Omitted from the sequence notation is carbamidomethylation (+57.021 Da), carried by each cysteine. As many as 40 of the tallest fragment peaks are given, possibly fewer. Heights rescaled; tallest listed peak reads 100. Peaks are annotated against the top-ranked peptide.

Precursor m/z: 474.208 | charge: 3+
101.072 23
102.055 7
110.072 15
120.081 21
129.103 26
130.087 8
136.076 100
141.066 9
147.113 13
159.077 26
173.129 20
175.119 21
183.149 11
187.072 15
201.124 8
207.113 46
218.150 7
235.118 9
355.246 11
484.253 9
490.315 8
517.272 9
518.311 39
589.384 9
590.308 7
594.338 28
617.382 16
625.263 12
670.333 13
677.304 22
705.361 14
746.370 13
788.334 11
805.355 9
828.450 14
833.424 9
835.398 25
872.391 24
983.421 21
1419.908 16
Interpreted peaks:
y1 +K	147.11
y2 +A	218.15
y4 +HE	484.25
y5 +W	670.33
y7 +SD	872.39
y1-H2O	129.10
y1-NH3	130.09
y2-NH3	201.12
y8-NH3	983.42
a2	207.11
immonium Q	101.07
immonium E	102.06
immonium H	110.07
immonium Y	136.08
Putative IDs:
  AYDAQSDWHEAK | probable
Mods: none
Chemical formula: C62H85N17O22
Theoretical neutral mass: 1419.6055 Da
Explained intensity: 44%
Bonds covered: 5 of 11
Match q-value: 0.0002
Protein: peptidylprolyl isomerase (Tb10.61.0180, Q387Q5)
Residues: 371-382
Neutral mass: 1419.602 Da
Residues the ladder does not order: A1-Q5, S6-D7, H9-E10

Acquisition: The sample material stems from Trypanosoma brucei. Sample details: material: cells; time: bloodstream form. The digestion used trypsin. Which instrument? Q Exactive. Processing: isotope clusters collapsed and converted to charge 1; other peaks left as measured.